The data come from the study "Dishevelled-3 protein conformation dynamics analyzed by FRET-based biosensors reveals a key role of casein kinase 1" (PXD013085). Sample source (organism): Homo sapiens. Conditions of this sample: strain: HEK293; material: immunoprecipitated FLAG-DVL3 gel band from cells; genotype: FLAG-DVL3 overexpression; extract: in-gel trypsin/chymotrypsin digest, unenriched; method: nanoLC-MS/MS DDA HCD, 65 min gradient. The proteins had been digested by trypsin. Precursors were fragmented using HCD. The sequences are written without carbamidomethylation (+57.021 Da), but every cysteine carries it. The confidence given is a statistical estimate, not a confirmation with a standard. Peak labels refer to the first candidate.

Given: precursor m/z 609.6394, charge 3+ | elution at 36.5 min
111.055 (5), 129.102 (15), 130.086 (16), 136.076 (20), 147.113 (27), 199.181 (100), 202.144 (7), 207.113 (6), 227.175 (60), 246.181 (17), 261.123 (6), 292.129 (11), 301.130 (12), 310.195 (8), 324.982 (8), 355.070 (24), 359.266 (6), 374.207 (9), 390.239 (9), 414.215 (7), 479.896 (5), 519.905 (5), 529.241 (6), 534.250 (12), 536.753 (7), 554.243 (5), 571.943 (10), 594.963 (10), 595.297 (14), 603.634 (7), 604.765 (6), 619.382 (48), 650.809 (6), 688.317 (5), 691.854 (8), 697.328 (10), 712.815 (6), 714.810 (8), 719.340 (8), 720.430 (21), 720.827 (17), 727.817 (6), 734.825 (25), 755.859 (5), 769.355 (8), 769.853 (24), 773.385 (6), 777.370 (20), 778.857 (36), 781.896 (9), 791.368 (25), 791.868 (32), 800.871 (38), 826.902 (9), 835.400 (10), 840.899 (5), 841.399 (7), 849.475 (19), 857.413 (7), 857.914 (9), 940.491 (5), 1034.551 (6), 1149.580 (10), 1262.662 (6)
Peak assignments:
  147.113 y1+ +K
  246.181 y2+ +V
  359.266 y3+ +L
  619.382 y5+ +PY
  310.195 y5++
  720.430 y6+ +T
  849.475 y7+ +E
  1034.551 y9+ +GQ
  650.809 y11++ +LD(ca)
  719.340 y12++ +H
  479.896 y12+++
  800.871 y13++ +Y
  534.250 y13+++
  857.413 y14++ +I
  571.943 y14+++
  227.175 b2+ +II
  390.239 b3+ +Y
  554.243 b9++
  604.765 b10++ +T
  734.825 b12++ +PY
  791.368 b13++ +L
  840.899 b14++ +V
  129.102 y1-H2O+
  130.086 y1-NH3+
  791.868 y13-H2O++
  199.181 a2+
  603.634 prec-H2O+++
  261.123 internal PY
  301.130 internal YH
  374.207 internal PYL
  414.215 internal IYH
  136.076 imm Y
  841.399 b14++ M+1
  857.914 y14++ M+1
Shortlist: {"IIYHLDGQETPYLVK and a calcium ion in place of two protons (+37.947 Da), position not fixed by the fragments": 0.90}
Protein: Segment polarity protein dishevelled homolog DVL-3 (DVL3, Q92997)
Position in protein: 6-20
Precursor neutral mass: 1825.896 Da